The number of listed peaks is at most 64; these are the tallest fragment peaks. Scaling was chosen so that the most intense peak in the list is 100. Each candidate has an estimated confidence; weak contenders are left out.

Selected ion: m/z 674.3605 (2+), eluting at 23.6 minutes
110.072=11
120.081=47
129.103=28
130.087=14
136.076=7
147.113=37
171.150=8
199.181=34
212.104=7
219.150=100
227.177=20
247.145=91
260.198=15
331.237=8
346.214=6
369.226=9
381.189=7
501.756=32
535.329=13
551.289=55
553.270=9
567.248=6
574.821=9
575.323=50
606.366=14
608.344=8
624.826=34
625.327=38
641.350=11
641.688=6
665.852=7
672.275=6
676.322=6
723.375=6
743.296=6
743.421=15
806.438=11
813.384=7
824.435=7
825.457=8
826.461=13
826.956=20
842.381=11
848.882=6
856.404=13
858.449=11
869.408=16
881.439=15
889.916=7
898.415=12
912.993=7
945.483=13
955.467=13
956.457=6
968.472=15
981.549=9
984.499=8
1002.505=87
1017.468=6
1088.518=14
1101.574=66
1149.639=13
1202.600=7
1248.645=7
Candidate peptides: {"VFVGSDHAGFALK": "99%"}
Modifications: none
Theoretical neutral mass: 1346.6983 Da
Mass error: +6.1 ppm
Backbone bonds with an ion: 11 of 12
Source protein: Ribose 5-phosphate isomerase, putative (DVU_1580, Q72BQ4)
Organism: Nitratidesulfovibrio vulgaris
Measured neutral mass: 1346.706 Da
Order taken from the database: G9-F10
Ions assigned: 147.113 [y1 +K], 260.198 [y2 +L], 331.237 [y3 +A], 535.329 [y5 +GF], 606.366 [y6 +A], 743.421 [y7 +H], 858.449 [y8 +D], 945.483 [y9 +S], 1002.505 [y10 +G], 501.756 [y10++], 1101.574 [y11 +V], 551.289 [y11++], 1248.645 [y12 +F], 624.826 [y12++], 247.145 [b2 +VF], 346.214 [b3 +V], 813.384 [b8], 1088.518 [b11 +GFA], 129.103 [y1-H2O], 130.087 [y1-NH3], 984.499 [y10-H2O], 219.150 [a2], 665.852 [precursor-NH3++], 110.072 [imm. H], 120.081 [imm. F], 625.327 [y12++ M+1]

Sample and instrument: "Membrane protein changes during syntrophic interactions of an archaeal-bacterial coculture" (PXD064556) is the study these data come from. Species listed for the study: Nitratidesulfovibrio vulgaris str. Hildenborough and Methanococcus maripaludis S2. Experimental condition: material: whole cells; medium: CCMA medium, anaerobic, 37 °C; time: stationary phase. Peptides were generated by digestion with trypsin. Note that the data were acquired on Orbitrap Exploris 480 with HCD fragmentation.